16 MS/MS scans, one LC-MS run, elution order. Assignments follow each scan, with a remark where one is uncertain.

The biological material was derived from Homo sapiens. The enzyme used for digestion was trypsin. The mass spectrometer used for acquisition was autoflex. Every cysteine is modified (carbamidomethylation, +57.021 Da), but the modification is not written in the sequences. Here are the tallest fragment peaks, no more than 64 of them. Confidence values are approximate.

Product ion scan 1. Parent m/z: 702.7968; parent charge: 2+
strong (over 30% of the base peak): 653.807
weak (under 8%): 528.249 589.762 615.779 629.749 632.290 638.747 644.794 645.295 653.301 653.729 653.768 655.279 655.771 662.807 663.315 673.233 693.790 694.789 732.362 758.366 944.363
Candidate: SFS[+79.9663]RDRDEAGGK
Probability correct: 0.50
Alternatives: S[+79.9663]FSRDRDEAGGK (confidence 0.40)
These differ only in where the modification sits.
Peak annotations, taking the likeliest candidate: 732.36 is y7 | 673.23 is b5 | 944.36 is b7 | 629.75 is b11^2 | 653.81 is precursor-H3PO4^2 | 693.79 is precursor-H2O^2

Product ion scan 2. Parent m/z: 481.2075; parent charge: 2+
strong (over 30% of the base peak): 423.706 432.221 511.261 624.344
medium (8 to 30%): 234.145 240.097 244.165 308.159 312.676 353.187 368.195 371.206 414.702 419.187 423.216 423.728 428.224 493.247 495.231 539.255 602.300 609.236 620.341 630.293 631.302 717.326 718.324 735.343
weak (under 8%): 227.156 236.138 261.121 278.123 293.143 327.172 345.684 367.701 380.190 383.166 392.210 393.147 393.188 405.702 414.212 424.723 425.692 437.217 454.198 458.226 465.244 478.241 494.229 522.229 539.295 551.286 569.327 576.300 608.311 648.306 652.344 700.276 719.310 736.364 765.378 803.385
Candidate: [-17.0265]-QQLT[+79.9663]GHSK
Probability correct: 0.98
Alternatives: nothing close
Peak annotations: 234.15 is y2 | 371.21 is y3 | 428.22 is y4 | 609.24 is y5 | 425.69 is y7^2 | 240.10 is b2 | 511.26 is y5-H3PO4 | 624.34 is y6-H3PO4 | 312.68 is y6-H3PO4^2 | 630.29 is b6-H3PO4 | 717.33 is b7-H3PO4 | 432.22 is precursor-H3PO4^2

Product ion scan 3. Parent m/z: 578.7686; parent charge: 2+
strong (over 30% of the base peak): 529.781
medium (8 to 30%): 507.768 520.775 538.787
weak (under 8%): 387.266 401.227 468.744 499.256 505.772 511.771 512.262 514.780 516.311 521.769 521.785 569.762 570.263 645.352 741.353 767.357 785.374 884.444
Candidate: S[+79.9663]TSREELVR
Probability correct: 0.50
Alternatives: STS[+79.9663]REELVR (confidence 0.35); ST[+79.9663]SREELVR (confidence 0.10)
These differ only in where the modification sits.
Peak annotations, taking the likeliest candidate: 387.27 is y3 | 516.31 is y4 | 645.35 is y5 | 401.23 is y6^2 | 785.37 is b7-H3PO4 | 884.44 is b8-H3PO4 | 529.78 is precursor-H3PO4^2 | 569.76 is precursor-H2O^2 | 570.26 is precursor-NH3^2

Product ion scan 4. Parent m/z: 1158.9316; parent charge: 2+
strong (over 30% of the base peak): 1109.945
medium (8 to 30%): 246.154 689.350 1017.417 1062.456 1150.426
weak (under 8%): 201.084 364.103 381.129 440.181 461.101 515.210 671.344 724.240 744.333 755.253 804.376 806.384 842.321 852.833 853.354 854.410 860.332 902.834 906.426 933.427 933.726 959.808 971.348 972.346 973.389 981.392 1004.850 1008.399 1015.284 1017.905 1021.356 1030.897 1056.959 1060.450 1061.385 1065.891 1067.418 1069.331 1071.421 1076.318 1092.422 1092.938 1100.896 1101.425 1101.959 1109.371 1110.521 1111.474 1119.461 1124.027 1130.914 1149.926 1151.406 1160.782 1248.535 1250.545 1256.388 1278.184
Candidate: GEAEQS[+79.9663]EEEADEEDKAEDAR
Probability correct: 0.99
Alternatives: nothing close
Peak annotations: 246.15 is y2 | 689.35 is y6 | 804.38 is y7 | 933.43 is y8 | 1062.46 is y9 | 1248.54 is y11 | 1065.89 is y18^2 | 515.21 is b5 | 1069.33 is b9 | 671.34 is y6-H2O | 852.83 is y15-H3PO4^2 | 981.39 is y17-H3PO4^2 | 1021.36 is y17-H2O^2 | 842.32 is b8-H3PO4 | 971.35 is b9-H3PO4 | 1109.95 is precursor-H3PO4^2 | 1149.93 is precursor-H2O^2 | 1150.43 is precursor-NH3^2 | 201.08 is internal EA | 972.35 is b9-H3PO4 isotope

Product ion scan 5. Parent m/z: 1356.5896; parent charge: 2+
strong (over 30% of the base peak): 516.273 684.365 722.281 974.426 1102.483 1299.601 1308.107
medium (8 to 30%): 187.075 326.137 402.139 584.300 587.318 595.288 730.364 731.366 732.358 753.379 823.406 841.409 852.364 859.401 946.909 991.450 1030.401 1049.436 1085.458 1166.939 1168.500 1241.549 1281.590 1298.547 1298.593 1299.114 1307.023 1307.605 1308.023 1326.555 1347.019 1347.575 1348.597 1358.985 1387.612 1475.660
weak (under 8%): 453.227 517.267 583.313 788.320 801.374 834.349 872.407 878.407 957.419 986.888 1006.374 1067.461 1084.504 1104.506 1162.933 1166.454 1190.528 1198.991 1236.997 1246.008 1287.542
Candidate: TEIKEEEDQPSTSATQSS[+79.9663]PAPGQSK
Probability correct: 0.80
Alternatives: nothing close
Peak annotations: 516.27 is y5 | 587.32 is y6 | 684.37 is y7 | 1241.55 is y23^2 | 730.36 is b6 | 859.40 is b7 | 974.43 is b8 | 1102.48 is b9 | 1387.61 is b12 | 753.38 is y8-H3PO4 | 1049.44 is y10-NH3 | 878.41 is y18-H3PO4^2 | 583.31 is b5-H2O | 1085.46 is b9-NH3 | 1307.61 is precursor-H3PO4^2 | 1347.58 is precursor-H2O^2 | 1308.11 is precursor-H3PO4^2 isotope

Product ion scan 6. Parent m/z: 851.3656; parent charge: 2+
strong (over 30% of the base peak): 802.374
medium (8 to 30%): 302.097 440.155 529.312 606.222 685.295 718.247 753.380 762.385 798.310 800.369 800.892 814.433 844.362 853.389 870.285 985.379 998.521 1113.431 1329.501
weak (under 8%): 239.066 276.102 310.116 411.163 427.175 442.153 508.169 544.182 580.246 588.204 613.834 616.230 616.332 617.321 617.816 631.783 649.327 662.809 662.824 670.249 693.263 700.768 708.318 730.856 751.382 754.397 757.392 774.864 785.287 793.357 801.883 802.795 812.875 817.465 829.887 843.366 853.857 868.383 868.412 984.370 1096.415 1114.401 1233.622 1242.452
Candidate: SGKS[+79.9663]PS[+79.9663]PSPTSPGSLR
Probability correct: 0.75
Alternatives: S[+79.9663]GKSPS[+79.9663]PSPTSPGSLR (confidence 0.10)
These differ only in where the modification sits.
Peak annotations, taking the likeliest candidate: 529.31 is y5 | 616.33 is y6 | 814.43 is y8 | 998.52 is y10 | 631.78 is y12^2 | 440.16 is b4 | 606.22 is b6-H3PO4 | 870.29 is b8-H2O | 802.37 is precursor-H3PO4^2

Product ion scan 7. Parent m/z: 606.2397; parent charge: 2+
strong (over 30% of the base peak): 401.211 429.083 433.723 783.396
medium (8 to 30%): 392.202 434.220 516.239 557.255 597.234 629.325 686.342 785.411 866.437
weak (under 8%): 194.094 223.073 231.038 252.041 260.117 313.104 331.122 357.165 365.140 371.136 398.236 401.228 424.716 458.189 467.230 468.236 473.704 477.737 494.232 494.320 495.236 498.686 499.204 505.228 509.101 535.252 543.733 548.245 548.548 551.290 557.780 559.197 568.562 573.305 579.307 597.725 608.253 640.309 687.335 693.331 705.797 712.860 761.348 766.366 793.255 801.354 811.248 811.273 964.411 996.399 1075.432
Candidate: CST[+79.9663]PGLDPER
Probability correct: 0.98
Alternatives: nothing close
Peak annotations: 401.21 is y3 | 516.24 is y4 | 629.33 is y5 | 686.34 is y6 | 783.40 is y7 | 392.20 is y7^2 | 964.41 is y8 | 429.08 is b3 | 811.27 is b7 | 766.37 is y7-NH3 | 866.44 is y8-H3PO4 | 433.72 is y8-H3PO4^2 | 473.70 is y8-H2O^2 | 793.26 is b7-H2O | 557.26 is precursor-H3PO4^2 | 597.23 is precursor-H2O^2 | 597.73 is precursor-NH3^2

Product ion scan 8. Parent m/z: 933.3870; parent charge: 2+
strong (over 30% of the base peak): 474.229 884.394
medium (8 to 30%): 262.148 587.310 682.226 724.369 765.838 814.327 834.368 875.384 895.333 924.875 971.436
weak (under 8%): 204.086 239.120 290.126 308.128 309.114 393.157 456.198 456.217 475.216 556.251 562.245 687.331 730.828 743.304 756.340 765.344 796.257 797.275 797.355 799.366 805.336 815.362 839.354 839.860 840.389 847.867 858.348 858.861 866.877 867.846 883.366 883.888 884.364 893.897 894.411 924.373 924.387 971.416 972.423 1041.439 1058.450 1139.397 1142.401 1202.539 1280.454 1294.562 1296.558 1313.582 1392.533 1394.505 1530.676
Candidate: THS[+79.9663]FENVSCHLPDSR
Probability correct: 0.95
Alternatives: nothing close
Peak annotations: 262.15 is y2 | 474.23 is y4 | 587.31 is y5 | 724.37 is y6 | 884.39 is y7 | 971.44 is y8 | 1313.58 is y11 | 730.83 is y12^2 | 814.33 is y13^2 | 682.23 is b5 | 796.26 is b6 | 895.33 is b7 | 1142.40 is b9 | 1392.53 is b11 | 456.22 is y4-H2O | 1296.56 is y11-NH3 | 765.34 is y13-H3PO4^2 | 805.34 is y13-H2O^2 | 308.13 is b3-H3PO4 | 797.36 is b7-H3PO4 | 1294.56 is b11-H3PO4 | 924.39 is precursor-H2O^2 | 924.88 is precursor-NH3^2

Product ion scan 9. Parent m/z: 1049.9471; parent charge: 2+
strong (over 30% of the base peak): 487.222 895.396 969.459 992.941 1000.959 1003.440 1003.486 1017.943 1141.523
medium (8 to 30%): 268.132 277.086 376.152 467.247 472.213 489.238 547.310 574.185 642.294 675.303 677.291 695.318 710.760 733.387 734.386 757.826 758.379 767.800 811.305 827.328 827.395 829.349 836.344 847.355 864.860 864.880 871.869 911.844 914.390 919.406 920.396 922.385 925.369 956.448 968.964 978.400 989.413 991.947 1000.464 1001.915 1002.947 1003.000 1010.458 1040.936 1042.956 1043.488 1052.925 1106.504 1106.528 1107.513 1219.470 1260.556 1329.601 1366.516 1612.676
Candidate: DNTRPGANS[+79.9663]PEM[+15.9949]WSEAIK
Probability correct: 0.90
Alternatives: nothing close
Peak annotations: 547.31 is y5 | 733.39 is y6 | 1106.53 is y9 | 1612.68 is y14 | 487.22 is b4 | 1219.47 is b11 | 1366.52 is b12 | 695.32 is b7-NH3 | 895.40 is b9-H3PO4 | 767.80 is b13-H2O^2 | 811.31 is b14-H2O^2 | 911.84 is b16-NH3^2 | 1000.96 is precursor-H3PO4^2 | 1040.94 is precursor-H2O^2

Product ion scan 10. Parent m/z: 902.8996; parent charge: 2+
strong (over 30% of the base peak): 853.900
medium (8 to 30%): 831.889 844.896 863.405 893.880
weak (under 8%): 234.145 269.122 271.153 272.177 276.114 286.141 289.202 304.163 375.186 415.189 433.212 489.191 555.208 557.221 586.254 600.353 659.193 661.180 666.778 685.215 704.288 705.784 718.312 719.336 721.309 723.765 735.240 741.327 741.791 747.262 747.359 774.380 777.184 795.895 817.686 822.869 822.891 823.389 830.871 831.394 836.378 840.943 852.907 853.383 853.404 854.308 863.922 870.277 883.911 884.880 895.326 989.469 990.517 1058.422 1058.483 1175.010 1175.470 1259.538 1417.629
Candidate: ERDFTS[+79.9663]LENTVEER
Probability correct: 0.65
Alternatives: ERDFT[+79.9663]SLENTVEER (confidence 0.20)
These differ only in where the modification sits.
Peak annotations, taking the likeliest candidate: 304.16 is y2 | 433.21 is y3 | 747.36 is y6 | 1058.42 is b8 | 415.19 is y3-H2O | 269.12 is b2-NH3 | 718.31 is b6-H3PO4 | 831.39 is b7-H3PO4 | 853.90 is precursor-H3PO4^2 | 893.88 is precursor-H2O^2

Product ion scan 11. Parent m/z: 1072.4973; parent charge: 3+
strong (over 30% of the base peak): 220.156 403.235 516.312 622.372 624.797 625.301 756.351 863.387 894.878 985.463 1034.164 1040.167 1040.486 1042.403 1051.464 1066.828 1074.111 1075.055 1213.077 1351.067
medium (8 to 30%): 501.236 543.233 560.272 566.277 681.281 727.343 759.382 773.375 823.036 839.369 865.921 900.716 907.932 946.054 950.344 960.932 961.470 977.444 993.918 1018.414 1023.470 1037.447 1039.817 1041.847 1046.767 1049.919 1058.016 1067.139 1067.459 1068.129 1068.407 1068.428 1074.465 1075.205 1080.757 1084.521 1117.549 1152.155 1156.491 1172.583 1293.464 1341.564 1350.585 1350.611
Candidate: FVGVIPQYHSS[+79.9663]VNSAGSSAPVSTANSTEDAR
Probability correct: 0.15
Alternatives: FVGVIPQYHSSVNSAGSS[+79.9663]APVSTANSTEDAR (confidence 0.15); FVGVIPQYHS[+79.9663]SVNSAGSSAPVSTANSTEDAR (confidence 0.10); FVGVIPQY[+79.9663]HSSVNSAGSSAPVSTANSTEDAR (confidence 0.10)
These differ only in where the modification sits.
Peak annotations, taking the likeliest candidate: 863.39 is y8 | 1051.46 is y10 | 960.93 is y20^2 | 1156.49 is y23^2 | 1350.59 is y26^2 | 1023.47 is y30^3 | 403.24 is b4 | 516.31 is b5 | 1341.56 is y26-H2O^2 | 1039.82 is precursor-H3PO4^3 | 1066.83 is precursor-NH3^3

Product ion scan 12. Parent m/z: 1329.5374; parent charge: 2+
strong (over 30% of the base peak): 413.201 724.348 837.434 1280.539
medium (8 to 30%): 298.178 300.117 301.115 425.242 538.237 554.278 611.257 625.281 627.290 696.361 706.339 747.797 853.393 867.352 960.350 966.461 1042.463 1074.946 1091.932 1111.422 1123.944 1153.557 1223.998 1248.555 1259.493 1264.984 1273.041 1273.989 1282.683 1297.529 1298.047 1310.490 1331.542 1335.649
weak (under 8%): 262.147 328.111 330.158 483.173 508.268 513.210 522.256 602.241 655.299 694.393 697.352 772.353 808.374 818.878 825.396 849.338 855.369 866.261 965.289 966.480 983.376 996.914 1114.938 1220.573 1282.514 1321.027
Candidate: LPSDPDVLEGEVT[+79.9663]DEDEEAEM[+15.9949]SR
Probability correct: 0.98
Alternatives: nothing close
Peak annotations: 262.15 is y2 | 538.24 is y4 | 867.35 is y7 | 1111.42 is y9 | 298.18 is b3 | 413.20 is b4 | 625.28 is b6 | 724.35 is b7 | 837.43 is b8 | 966.48 is b9 | 849.34 is y7-H2O | 1114.94 is y19-NH3^2 | 1224.00 is y22-H3PO4^2 | 706.34 is b7-H2O | 696.36 is a7 | 1280.54 is precursor-H3PO4^2 | 1297.53 is precursor-CH4SO^2 | 1321.03 is precursor-NH3^2 | 300.12 is internal PSD | 328.11 is internal DPD | 425.24 is internal PDVL | 554.28 is internal PDVLE

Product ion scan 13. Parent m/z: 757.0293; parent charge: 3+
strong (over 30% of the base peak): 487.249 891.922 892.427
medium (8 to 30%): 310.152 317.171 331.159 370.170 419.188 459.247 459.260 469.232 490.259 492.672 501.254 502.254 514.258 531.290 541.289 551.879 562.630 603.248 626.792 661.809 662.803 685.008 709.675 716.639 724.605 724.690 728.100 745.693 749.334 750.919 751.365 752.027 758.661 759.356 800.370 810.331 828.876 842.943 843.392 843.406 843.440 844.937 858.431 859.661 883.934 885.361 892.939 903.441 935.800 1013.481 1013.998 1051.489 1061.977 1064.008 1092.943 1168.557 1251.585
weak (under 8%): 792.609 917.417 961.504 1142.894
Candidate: AATSGVPSIYAPSTYAHLS[+79.9663]PAK
Probability correct: 0.60
Alternatives: AATSGVPSIYAPSTY[+79.9663]AHLSPAK (confidence 0.15); AATSGVPSIYAPS[+79.9663]TYAHLSPAK (confidence 0.05)
These differ only in where the modification sits.
Peak annotations, taking the likeliest candidate: 1251.59 is y11 | 661.81 is y12^2 | 843.41 is y15^2 | 891.92 is y16^2 | 1013.48 is y19^2 | 1064.01 is y20^2 | 709.68 is y20^3 | 331.16 is b4 | 487.25 is b6 | 1061.98 is b21^2 | 842.94 is y16-H3PO4^2 | 370.17 is b5-H2O | 469.23 is b6-H2O | 751.37 is precursor-NH3^3 | 419.19 is internal YAPS | 892.43 is y16^2 isotope

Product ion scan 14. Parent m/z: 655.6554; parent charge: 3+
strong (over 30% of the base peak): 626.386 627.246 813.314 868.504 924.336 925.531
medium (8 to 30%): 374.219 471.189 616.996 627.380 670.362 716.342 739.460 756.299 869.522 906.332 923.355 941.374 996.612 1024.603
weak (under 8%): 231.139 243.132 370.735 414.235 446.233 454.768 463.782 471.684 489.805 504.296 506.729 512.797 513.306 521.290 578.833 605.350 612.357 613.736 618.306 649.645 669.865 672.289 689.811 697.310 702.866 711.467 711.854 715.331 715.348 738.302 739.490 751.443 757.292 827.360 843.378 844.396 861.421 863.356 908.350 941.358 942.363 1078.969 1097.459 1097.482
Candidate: KGVDLLLEGVQGESS[+79.9663]PTR
Probability correct: 0.75
Alternatives: KGVDLLLEGVQGESSPT[+79.9663]R (confidence 0.15); KGVDLLLEGVQGES[+79.9663]SPTR (confidence 0.05)
These differ only in where the modification sits.
Peak annotations, taking the likeliest candidate: 627.25 is y5 | 756.30 is y6 | 813.31 is y7 | 941.37 is y8 | 471.19 is y8^2 | 1097.46 is y10 | 513.31 is b5 | 626.39 is b6 | 739.46 is b7 | 868.50 is b8 | 925.53 is b9 | 1024.60 is b10 | 512.80 is b10^2 | 605.35 is b12^2 | 669.87 is b13^2 | 715.33 is y7-H3PO4 | 923.36 is y8-H2O | 924.34 is y8-NH3 | 504.30 is b10-NH3^2 | 996.61 is a10 | 649.65 is precursor-H2O^3 | 243.13 is internal LE | 670.36 is b13^2 isotope

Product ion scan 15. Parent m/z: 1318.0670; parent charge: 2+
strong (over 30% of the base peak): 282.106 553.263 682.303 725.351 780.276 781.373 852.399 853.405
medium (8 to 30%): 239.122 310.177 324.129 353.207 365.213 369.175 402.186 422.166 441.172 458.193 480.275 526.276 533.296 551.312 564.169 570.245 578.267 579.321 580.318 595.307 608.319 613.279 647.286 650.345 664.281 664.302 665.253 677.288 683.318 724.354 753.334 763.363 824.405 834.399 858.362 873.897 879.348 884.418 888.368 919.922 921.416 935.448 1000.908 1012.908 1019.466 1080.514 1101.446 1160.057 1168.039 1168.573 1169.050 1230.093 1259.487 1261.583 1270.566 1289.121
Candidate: DSPAS[+79.9663]LEVASSQSSENLEEDAVYK
Probability correct: 0.50
Alternatives: DS[+79.9663]PASLEVASSQSSENLEEDAVYK (confidence 0.25)
These differ only in where the modification sits.
Peak annotations, taking the likeliest candidate: 310.18 is y2 | 480.28 is y4 | 595.31 is y5 | 724.35 is y6 | 853.41 is y7 | 1080.51 is y9 | 780.28 is b7 | 879.35 is b8 | 683.32 is y12-H2O^2 | 919.92 is y17-NH3^2 | 1168.04 is y22-H3PO4^2 | 282.11 is b3-H2O | 553.26 is b6-H3PO4 | 682.30 is b7-H3PO4 | 781.37 is b8-H3PO4 | 852.40 is b9-H3PO4 | 677.29 is internal PAS[+79.9663]LEV

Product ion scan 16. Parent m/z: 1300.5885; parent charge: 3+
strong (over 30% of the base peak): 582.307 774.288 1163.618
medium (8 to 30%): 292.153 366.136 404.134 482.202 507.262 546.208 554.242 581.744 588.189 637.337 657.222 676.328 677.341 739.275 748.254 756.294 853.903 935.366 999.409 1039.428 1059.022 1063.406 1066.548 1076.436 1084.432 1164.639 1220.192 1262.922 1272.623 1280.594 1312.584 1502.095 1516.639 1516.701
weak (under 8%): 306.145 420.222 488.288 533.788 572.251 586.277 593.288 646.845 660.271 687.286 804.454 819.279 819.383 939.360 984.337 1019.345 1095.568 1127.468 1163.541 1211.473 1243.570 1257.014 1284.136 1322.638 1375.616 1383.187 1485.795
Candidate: SVNEDDNPPS[+79.9663]PIGGDMM[+15.9949]DSLISQLQPPPQQQPFPK
Probability correct: 0.30
Alternatives: SVNEDDNPPS[+79.9663]PIGGDM[+15.9949]MDSLISQLQPPPQQQPFPK (confidence 0.25)
These differ only in where the modification sits.
Peak annotations, taking the likeliest candidate: 488.29 is y4 | 1066.55 is y9 | 533.79 is y9^2 | 1163.62 is y10 | 582.31 is y10^2 | 1383.19 is y25^2 | 774.29 is b7 | 756.29 is b7-H2O | 420.22 is internal QPPP